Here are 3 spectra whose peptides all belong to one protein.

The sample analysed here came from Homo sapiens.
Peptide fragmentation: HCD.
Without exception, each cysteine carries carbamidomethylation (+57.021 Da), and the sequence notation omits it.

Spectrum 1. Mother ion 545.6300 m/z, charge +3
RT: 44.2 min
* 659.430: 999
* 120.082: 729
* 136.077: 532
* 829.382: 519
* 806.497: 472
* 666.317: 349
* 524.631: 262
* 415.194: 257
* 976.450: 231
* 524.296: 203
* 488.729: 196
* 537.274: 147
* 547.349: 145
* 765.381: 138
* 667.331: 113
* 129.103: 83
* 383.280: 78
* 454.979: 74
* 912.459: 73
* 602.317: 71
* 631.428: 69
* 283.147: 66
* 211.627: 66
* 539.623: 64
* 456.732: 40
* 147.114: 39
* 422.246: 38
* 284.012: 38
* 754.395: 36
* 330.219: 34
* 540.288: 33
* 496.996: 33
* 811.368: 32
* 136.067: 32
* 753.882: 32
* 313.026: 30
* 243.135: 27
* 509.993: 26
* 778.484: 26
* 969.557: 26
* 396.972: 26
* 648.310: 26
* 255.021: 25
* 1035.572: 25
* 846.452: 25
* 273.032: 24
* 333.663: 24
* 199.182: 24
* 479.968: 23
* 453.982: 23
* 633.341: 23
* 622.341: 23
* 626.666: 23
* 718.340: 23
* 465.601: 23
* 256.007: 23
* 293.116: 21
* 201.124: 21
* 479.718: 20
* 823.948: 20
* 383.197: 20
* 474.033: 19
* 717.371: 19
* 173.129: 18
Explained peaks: {"y1 +K": 147.114, "y3 +M(+15.99)K": 422.246, "y3^2+": 211.627, "y4 +D": 537.274, "y5 +E": 666.317, "y5^2+": 333.663, "y6 +Y": 829.382, "y6^2+": 415.194, "y7 +F": 976.450, "y7^2+": 488.729, "b3 +RIL": 383.280, "b5 +YL": 659.430, "b5^2+": 330.219, "b6 +F": 806.497, "b7 +Y": 969.557, "y1-H2O": 129.103, "y5-CH4SO": 602.317, "y5-H2O": 648.310, "y6-CH4SO": 765.381, "y6-H2O": 811.368, "y6-CH4SO^2+": 383.197, "y7-CH4SO^2+": 456.732, "p-CH4SO^3+": 524.296, "p-H2O^3+": 539.623, "YE internal": 293.116, "immonium F": 120.082, "immonium Y": 136.077, "p-CH4SO^3+ M+1": 524.631}
Candidate sequences: {"RILYLFYEDM(+15.99)KK": "very strong, 99%"}

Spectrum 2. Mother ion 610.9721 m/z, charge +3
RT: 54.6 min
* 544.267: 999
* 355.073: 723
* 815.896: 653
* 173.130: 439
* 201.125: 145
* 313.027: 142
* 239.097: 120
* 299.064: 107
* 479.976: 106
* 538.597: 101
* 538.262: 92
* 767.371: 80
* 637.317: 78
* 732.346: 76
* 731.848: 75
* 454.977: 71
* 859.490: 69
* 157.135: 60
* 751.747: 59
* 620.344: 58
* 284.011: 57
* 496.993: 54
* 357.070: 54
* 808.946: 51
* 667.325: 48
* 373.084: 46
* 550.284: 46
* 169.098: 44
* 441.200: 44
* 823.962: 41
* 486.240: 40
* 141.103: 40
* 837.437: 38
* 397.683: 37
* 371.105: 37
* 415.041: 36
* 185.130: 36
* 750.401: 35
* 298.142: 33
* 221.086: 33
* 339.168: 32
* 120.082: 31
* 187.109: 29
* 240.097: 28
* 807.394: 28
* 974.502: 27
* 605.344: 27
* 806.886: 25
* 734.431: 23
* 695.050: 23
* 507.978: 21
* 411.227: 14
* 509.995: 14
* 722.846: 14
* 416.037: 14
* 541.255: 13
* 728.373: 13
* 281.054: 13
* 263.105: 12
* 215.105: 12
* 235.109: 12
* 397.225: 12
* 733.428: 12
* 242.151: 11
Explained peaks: {"y4": 550.284, "y5 +S": 637.317, "y6 +I": 750.401, "y7 +S": 837.437, "y8 +H": 974.502, "y11^2+ +IMD": 667.325, "y12^2+ +E": 731.848, "y13^2+ +A": 767.371, "y14^2+ +P": 815.896, "y14^3+": 544.267, "b2 +SI": 201.125, "b10^2+": 541.255, "y12-H2O^2+": 722.846, "y14-H2O^2+": 806.886, "a2": 173.130, "PAE internal": 298.142, "IPAE internal": 411.227, "immonium F": 120.082, "y12^2+ M+1": 732.346, "y14-H2O^2+ M+1": 807.394}
Candidate sequences: {"SIPAEIMDHSISPFMR": "very strong, 99%"}

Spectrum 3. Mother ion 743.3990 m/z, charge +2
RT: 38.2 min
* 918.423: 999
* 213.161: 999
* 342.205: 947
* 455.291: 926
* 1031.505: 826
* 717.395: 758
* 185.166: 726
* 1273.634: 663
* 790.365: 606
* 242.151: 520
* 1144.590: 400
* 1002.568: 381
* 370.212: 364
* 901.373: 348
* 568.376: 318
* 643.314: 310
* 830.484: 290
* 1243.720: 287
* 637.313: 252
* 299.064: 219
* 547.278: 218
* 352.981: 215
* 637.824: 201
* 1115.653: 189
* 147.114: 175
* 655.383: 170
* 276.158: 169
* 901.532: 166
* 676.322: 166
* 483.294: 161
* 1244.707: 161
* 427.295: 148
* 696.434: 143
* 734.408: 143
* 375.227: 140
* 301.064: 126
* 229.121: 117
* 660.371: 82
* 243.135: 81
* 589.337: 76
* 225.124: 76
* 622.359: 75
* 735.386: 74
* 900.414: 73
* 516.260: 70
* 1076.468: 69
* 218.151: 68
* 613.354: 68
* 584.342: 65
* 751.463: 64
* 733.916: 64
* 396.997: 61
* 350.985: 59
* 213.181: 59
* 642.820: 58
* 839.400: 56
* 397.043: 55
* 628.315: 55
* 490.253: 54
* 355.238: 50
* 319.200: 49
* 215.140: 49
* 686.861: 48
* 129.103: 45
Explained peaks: {"y1 +K": 147.114, "y2 +E": 276.158, "y3 +V": 375.227, "y4 +D": 490.253, "y5 +G": 547.278, "y6 +E": 676.322, "y7 +N": 790.365, "y8 +Q": 918.423, "y9 +I": 1031.505, "y9^2+": 516.260, "y10 +L": 1144.590, "y11 +E": 1273.634, "y12^2+ +V": 686.861, "b2 +IV": 213.161, "b3 +E": 342.205, "b4 +L": 455.291, "b5 +I": 568.376, "b6 +Q": 696.434, "y1-H2O": 129.103, "y8-H2O": 900.414, "y11-H2O^2+": 628.315, "a2": 185.166, "a4": 427.295, "EL-CO internal": 215.140, "EL-H2O internal": 225.124, "VE internal": 229.121, "IQ internal": 242.151, "EL internal": 243.135, "LIQ internal": 355.238}
Candidate sequences: {"IVELIQNEGDVEK": "very strong, 99%"}

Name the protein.
Sulfotransferase 1C4 (SULT1C4, O75897).

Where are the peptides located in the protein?
IVELIQNEGDVEK (64-76), RILYLFYEDMKK (194-205), SIPAEIMDHSISPFMR (249-264).

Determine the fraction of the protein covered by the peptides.
The covered part amounts to 41 of 302 residues (14%).